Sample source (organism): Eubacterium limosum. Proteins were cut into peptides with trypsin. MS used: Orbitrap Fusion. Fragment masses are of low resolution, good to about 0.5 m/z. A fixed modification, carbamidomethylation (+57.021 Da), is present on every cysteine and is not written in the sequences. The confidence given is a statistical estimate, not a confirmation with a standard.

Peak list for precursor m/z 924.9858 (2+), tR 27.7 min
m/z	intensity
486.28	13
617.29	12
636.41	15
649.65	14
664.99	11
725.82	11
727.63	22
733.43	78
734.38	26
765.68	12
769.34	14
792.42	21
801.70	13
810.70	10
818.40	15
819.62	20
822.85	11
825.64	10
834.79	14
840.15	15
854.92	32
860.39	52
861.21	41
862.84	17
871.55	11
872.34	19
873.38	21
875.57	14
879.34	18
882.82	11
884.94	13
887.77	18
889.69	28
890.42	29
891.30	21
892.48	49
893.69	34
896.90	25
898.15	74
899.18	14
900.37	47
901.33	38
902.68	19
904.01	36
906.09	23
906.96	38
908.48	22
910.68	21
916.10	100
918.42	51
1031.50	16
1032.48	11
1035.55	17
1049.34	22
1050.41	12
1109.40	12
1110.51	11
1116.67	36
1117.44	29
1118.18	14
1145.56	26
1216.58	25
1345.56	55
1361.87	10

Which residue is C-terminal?
Arginine, symbol R.

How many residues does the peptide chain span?
It has 16 residues.

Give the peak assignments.
636.41 is y5; 733.43 is y6; 918.42 is y8; 1031.50 is y9; 1145.56 is y10; 1216.58 is y11; 1345.56 is y12; 860.39 is y15++; 818.40 is b7; 1116.67 is b10; 486.28 is b4-H2O; 916.10 is p-H2O++; 734.38 is y6 isotope; 1032.48 is y9 isotope

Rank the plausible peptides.
EFKVEANIGQPQVAYR
Estimated probability: 0.99

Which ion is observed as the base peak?
Peak m/z 916.10 -> p-H2O++: the whole peptide after loss of water.

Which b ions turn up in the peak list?
b7 and b10.